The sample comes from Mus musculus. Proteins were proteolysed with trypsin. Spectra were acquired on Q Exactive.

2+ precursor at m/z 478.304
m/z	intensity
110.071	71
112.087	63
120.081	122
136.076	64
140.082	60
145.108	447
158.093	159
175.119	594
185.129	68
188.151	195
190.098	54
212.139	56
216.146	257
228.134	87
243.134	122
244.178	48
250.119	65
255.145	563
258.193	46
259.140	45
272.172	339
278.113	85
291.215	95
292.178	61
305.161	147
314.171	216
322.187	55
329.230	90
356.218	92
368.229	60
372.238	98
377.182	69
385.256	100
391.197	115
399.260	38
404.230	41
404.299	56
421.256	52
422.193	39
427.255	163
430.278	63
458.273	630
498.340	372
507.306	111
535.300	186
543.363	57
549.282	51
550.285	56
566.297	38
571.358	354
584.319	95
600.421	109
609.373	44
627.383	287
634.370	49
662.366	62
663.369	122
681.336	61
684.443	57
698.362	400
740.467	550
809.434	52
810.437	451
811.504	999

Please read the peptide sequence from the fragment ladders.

From precursor m/z 478.304 and charge 2+, the neutral mass comes to 954.593 Da.

We read the y series from the C-terminus, starting from water plus a proton (19.018):
y1 175.119: +156.101 = R
y2 272.172: +97.053 = P
y3 385.256: +113.084 = L/I
y4 498.340: +113.084 = L/I
y5 627.383: +129.043 = E
y6 740.467: +113.084 = L/I
Last y -> MH+ (whole peptide): 215.13 = A with the terminal +144.10

b series | from N-terminus | start H+ (1.007):
b1 216.146: +215.139 = A with the terminal +144.10
b2 329.230: +113.084 = L/I
b3 458.273: +129.043 = E
b4 571.358: +113.085 = L/I
b5 684.443: +113.085 = L/I
MH+ less water exceeds the last b ion by 253.15, corresponding to a gap that could be P + R

The matched peptide is (+144.10)-ALEIIPR, calculated mass 954.598 Da. Telling L from I takes more than these masses.

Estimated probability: 99%
Explained peaks:
* 112.087 = immonium R-NH3
* 145.108 = cleaved tag
* 158.093 = y1-NH3
* 175.119 = y1
* 188.151 = a1
* 216.146 = b1
* 243.134 = int LE
* 255.145 = y2-NH3
* 272.172 = y2
* 329.230 = b2
* 356.218 = int LEI
* 368.229 = y3-NH3
* 385.256 = y3
* 430.278 = a3
* 458.273 = b3
* 498.340 = y4
* 543.363 = a4
* 571.358 = b4
* 609.373 = y5-H2O
* 627.383 = y5
* 684.443 = b5
* 740.467 = y6